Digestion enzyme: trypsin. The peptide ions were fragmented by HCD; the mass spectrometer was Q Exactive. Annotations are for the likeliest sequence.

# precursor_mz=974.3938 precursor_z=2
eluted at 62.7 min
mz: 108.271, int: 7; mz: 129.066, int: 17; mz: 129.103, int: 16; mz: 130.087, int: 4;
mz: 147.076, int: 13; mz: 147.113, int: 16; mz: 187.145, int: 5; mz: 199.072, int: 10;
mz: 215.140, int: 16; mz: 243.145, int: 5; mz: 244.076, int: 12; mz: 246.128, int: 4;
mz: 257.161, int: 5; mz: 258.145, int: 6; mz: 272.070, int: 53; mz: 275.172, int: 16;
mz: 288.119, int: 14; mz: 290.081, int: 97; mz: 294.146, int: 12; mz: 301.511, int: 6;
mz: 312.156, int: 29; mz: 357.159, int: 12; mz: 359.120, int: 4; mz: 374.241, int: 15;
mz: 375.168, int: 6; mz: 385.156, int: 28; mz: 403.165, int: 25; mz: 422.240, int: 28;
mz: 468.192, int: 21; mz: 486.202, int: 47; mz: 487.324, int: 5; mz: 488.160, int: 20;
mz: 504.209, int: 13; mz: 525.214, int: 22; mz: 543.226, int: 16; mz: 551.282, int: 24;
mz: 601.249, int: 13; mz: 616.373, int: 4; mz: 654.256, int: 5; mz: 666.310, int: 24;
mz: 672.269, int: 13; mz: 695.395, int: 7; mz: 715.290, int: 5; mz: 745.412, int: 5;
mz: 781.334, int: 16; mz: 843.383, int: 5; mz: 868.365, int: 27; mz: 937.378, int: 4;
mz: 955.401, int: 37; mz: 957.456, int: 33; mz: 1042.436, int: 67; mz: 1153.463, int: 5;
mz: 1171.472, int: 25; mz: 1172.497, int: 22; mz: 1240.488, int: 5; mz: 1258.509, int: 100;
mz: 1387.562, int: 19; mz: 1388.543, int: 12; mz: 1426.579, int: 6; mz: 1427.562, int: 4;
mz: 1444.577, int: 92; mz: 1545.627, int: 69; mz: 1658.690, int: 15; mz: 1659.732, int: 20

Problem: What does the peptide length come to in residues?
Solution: A total of 17 residues.

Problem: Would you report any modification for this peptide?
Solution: Yes, modified as follows: carbamidomethylation on C2.

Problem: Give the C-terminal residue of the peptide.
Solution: The residue is lysine (K).

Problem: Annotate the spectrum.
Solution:
129.103	y1-H2O+
130.087	y1-NH3+
147.113	y1+
187.145	internal LT-CO
215.140	internal LT
257.161	y2-H2O+
258.145	y2-NH3+
272.070	b2-H2O+
275.172	y2+
288.119	internal TGE
290.081	b2+
375.168	a3+
385.156	b3-H2O+
403.165	b3+
422.240	y3+
486.202	b4-H2O+
504.209	b4+
543.226	b5-H2O+
551.282	y4+
666.310	y5+
672.269	b6-H2O+
781.334	y6+
868.365	y7+
937.378	y8-H2O+
955.401	y8+
1042.436	y9+
1153.463	y10-H2O+
1171.472	y10+
1240.488	y11-H2O+
1258.509	y11+
1387.562	y12+
1426.579	y13-H2O+
1427.562	y13-NH3+
1444.577	y13+
1545.627	y14+
1658.690	y15+

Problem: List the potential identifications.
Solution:
  EC[+57.0215]LTGESESSSDDEFQK (prob. 99%)

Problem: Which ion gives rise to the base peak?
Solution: The ion y11+ gives the peak at m/z 1258.509; it corresponds to the last 11 residues (SESSSDDEFQK), charge 1+.

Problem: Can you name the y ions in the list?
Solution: y1, y2, y3, y4, y5, y6, y7, y8, y9, y10, y11, y12, y13, y14 and y15.

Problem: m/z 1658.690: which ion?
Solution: Peak at m/z 1658.690, assigned y15+: the last 15 residues (LTGESESSSDDEFQK), charge 1+.